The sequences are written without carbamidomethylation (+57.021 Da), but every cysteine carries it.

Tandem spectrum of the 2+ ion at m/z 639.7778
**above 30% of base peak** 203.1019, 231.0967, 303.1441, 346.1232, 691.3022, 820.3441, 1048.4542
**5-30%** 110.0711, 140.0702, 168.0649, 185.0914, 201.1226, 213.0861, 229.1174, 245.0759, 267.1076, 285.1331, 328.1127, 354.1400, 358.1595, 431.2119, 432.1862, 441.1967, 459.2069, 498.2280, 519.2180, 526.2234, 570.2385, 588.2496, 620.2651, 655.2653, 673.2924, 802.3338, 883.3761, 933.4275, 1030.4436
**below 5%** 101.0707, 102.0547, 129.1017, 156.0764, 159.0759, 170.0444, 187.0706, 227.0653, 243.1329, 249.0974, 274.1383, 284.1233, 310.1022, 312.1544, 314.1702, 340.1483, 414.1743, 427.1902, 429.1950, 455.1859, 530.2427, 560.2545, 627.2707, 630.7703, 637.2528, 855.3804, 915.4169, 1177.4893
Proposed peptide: TEDLEATSEHF (high)
Modified residues: none; Formula: C54H79N13O23; Mass error: -0.1 ppm; Bond coverage: 9 of 10; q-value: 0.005; Source protein: Vesicle-associated membrane protein 8 (VAMP8, Q9BV40); Position in protein: 48-58; Peptide ends: one end was not made by the enzyme
Fragment matches: 303.1441 is y2, 432.1862 is y3, 519.2180 is y4, 620.2651 is y5, 691.3022 is y6, 820.3441 is y7, 933.4275 is y8, 1048.4542 is y9, 1177.4893 is y10, 231.0967 is b2, 346.1232 is b3, 459.2069 is b4, 588.2496 is b5, 285.1331 is y2-H2O, 414.1743 is y3-H2O, 673.2924 is y6-H2O, 802.3338 is y7-H2O, 915.4169 is y8-H2O, 1030.4436 is y9-H2O, 213.0861 is b2-H2O, 328.1127 is b3-H2O, 441.1967 is b4-H2O, 570.2385 is b5-H2O, 203.1019 is a2, 431.2119 is a4, 560.2545 is a5, 630.7703 is precursor-H2O²⁺, 201.1226 is int. DL-CO, 227.0653 is int. ED-H2O, 229.1174 is int. DL, 243.1329 is int. LE, 245.0759 is int. ED, 249.0974 is int. EH-H2O, 267.1076 is int. EH, 314.1702 is int. LEA, 340.1483 is int. EDL-H2O, 354.1400 is int. SEH, 358.1595 is int. EDL, 429.1950 is int. DLEA, 455.1859 is int. TSEH, 102.0547 is imm(E), 110.0711 is imm(H)

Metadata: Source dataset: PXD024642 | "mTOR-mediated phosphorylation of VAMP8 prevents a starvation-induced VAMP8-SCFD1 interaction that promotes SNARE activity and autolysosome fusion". The sample was prepared from Homo sapiens. The digest was prepared with trypsin. For these measurements the instrument was LTQ Orbitrap and fragmentation was done by HCD.